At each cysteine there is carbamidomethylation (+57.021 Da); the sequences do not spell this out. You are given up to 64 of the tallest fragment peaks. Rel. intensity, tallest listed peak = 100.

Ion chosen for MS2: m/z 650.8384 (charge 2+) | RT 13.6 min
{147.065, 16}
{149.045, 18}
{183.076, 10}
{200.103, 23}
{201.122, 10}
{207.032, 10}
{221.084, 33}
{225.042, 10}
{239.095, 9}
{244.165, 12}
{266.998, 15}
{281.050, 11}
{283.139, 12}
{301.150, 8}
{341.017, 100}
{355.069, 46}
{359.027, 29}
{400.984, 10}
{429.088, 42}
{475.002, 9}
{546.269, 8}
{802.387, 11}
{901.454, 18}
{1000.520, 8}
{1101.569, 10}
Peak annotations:
- y(2) +PK, 244.165
- y(5) +ACA, 546.269
- y(7) +QQ, 802.387
- y(8) +V, 901.454
- y(9) +V, 1000.520
- y(10) +T, 1101.569
- b(2) +AQ, 200.103
- b(3) +T, 301.150
- b(2)-NH3, 183.076
- b(3)-H2O, 283.139
Suggested sequence: AQTVVQQACAPK, confident
Mods: only the fixed ones
Error: +1.3 ppm
Bond coverage: 6 of 11
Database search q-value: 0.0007
Residues the ladder does not order: A1-Q2, A8-A10, P11-K12

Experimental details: Conditions of this sample: material: biological traces on historical clothing; extract: SDS-PAGE single band, trypsin digest. The sample was digested using trypsin. For these measurements the instrument was Orbitrap Astral.